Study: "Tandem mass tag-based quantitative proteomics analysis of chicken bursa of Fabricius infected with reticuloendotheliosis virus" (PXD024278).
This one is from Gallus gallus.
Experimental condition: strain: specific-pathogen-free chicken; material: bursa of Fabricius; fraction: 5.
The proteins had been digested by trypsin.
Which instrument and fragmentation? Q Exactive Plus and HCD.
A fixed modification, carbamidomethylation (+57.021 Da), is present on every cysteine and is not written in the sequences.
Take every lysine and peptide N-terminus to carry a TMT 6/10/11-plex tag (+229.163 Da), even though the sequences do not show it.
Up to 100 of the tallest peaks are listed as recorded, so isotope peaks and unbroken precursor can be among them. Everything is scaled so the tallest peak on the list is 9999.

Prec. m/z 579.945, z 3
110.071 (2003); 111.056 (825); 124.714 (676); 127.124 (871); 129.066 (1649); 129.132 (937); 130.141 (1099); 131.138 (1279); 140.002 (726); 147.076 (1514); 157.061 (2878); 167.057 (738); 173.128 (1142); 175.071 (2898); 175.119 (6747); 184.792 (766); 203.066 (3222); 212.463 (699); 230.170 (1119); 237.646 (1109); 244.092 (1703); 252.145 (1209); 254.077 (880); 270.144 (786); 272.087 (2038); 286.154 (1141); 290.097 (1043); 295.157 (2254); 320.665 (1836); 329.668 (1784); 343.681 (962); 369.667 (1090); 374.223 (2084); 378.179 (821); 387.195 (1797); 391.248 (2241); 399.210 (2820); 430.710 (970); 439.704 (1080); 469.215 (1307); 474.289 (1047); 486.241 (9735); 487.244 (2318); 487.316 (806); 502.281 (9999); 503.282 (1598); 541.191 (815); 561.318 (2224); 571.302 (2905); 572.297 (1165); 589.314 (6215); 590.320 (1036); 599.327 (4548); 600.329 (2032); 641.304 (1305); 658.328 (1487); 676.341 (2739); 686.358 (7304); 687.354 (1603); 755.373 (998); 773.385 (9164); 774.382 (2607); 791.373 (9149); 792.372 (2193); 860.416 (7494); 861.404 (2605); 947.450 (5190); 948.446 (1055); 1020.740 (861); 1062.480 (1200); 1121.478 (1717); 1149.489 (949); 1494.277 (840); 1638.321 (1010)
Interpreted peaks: imm H = 110.07 | reporter = 127.12 | reporter = 129.13 | reporter = 130.14 | reporter = 131.14 | SS-CO internal = 147.08 | SS-H2O internal = 157.06 | SS internal = 175.07 | y1 = 175.12 | SD internal = 203.07 | tag ion = 230.17 | SSD-H2O internal = 272.09 | SSD internal = 290.10 | y6++ = 343.68 | b2 = 374.22 | y7++ = 387.20 | y3 = 399.21 | y8++ = 430.71 | y4-NH3 = 469.22 | a3 = 474.29 | y4 = 486.24 | y4 M+1 = 487.24 | b3 = 502.28 | b3 M+1 = 503.28 | a4 = 561.32 | b4-H2O = 571.30 | b4 = 589.31 | b4 M+1 = 590.32 | y5 = 599.33 | y5 M+1 = 600.33 | b5-H2O = 658.33 | b5 = 676.34 | y6 = 686.36 | y7-H2O = 755.37 | y7 = 773.39 | y7 M+1 = 774.38 | b6 = 791.37 | b6 M+1 = 792.37 | y8 = 860.42 | y9 = 947.45 | y9 M+1 = 948.45 | y10 = 1062.48 | b10-H2O = 1121.48
Match: GSQSSDSSSSLSSHR
Probability correct: 99%
Modified residues: only the fixed ones
Formula: C64[13C]4H113N22[15N]O30
Theoretical neutral mass: 1736.8128 Da
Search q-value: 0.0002
Source protein: Nuclear receptor corepressor 1 (NCOR1, A0A8V1AKD2)
Taxon: Gallus gallus
Neutral mass: 1736.813 Da
Residues whose order the peaks leave open: G1-S2, S13-H14